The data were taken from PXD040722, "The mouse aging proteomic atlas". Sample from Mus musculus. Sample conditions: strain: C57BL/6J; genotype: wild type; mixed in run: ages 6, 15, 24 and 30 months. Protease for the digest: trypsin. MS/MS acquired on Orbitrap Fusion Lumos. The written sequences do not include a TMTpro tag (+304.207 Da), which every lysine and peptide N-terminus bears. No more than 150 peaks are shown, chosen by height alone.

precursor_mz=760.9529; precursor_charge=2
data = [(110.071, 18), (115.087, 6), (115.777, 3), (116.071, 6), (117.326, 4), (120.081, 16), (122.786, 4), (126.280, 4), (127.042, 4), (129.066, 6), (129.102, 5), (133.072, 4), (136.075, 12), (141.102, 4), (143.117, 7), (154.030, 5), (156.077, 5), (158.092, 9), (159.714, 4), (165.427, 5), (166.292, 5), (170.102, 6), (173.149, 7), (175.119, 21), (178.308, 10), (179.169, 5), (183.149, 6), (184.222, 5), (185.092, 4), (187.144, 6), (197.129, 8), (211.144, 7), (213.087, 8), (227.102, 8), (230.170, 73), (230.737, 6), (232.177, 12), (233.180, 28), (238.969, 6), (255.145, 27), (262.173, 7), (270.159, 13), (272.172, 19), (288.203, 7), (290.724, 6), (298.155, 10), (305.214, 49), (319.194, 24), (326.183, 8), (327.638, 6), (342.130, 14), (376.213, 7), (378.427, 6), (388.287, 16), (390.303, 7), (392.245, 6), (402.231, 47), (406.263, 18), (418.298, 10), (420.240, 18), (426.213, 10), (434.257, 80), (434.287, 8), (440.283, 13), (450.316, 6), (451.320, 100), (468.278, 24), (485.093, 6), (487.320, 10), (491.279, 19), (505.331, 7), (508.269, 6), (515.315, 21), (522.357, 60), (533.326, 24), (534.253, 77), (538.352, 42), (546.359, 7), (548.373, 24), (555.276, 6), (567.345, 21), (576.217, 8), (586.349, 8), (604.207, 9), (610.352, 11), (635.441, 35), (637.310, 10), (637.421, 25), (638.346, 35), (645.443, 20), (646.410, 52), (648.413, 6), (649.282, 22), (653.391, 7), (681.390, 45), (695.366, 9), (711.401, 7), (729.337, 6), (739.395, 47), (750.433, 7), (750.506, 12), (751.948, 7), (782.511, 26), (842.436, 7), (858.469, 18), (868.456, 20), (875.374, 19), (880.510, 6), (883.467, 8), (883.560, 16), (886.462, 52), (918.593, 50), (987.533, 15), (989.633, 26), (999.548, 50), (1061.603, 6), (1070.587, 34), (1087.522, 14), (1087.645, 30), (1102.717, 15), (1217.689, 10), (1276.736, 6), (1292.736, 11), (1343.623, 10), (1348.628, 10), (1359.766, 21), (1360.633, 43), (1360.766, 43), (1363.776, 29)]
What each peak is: 451.320: y1, 434.257: b1, 522.357: y2, 886.462: b5, 999.548: b6, 305.214: whole tag, 739.395: b4, 635.441: y3, 638.346: b3, 1070.587: b7, 1087.645: y7, 782.511: y4, 868.456: b5-H2O, 491.279: b2, 858.469: a5, 406.263: a1, 120.081: immonium F, 883.560: y5, 610.352: a3, 711.401: a4, 751.948: precursor-H2O 2+, 505.331: y2-NH3
Ranking:
1. EGFTFLAK	very strong, 99%
Molecular formula: C60[13C]14H115N11[15N]4O18 | Calculated monoisotopic mass: 1519.8896 Da | Intensity explained: 33% | Bonds covered: 7 of 7 | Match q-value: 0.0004 | Source protein: Ubiquitin-like modifier-activating enzyme ATG7 (Atg7, Q9D906) | Residues: 655-662 | Taxon: Mus musculus | Order not shown by the fragments: none